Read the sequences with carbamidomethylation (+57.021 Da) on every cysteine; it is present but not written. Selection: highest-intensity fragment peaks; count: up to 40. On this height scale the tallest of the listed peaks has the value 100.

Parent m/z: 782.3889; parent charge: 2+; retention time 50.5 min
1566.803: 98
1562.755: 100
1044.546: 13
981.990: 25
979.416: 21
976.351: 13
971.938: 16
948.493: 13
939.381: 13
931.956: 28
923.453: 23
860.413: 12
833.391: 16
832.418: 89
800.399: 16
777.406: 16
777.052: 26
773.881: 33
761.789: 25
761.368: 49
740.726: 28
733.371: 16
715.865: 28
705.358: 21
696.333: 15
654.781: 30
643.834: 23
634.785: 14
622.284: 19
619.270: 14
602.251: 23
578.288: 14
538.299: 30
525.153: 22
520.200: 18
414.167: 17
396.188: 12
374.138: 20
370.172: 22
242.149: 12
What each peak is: [(761.37, "y8"), (832.42, "y9"), (520.20, "b4"), (619.27, "b5"), (860.41, "b8"), (374.14, "b3-NH3"), (602.25, "b5-NH3"), (773.88, "prec-NH3++"), (242.15, "internal LAG"), (370.17, "internal GTNP")]
Candidates: {"QDFEVLAGTNPSASK": "90%"}
PTMs: none | Chemical formula: C67H106N18O25 | Mass error: +3.6 ppm | Bonds covered: 5 of 14 | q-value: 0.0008 | Source protein: DUF4861 domain-containing protein (SAMN05444388_11263, A0A1M5TVU9) | Position in protein: 96-110 | Species: Flavobacterium johnsoniae | Measured neutral mass: 1562.763 Da

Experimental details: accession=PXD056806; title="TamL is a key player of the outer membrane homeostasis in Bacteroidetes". Taxon: Flavobacterium johnsoniae. Recorded for this sample: medium: CYE medium. The digestion used trypsin. The mass spectrometer was timsTOF Pro.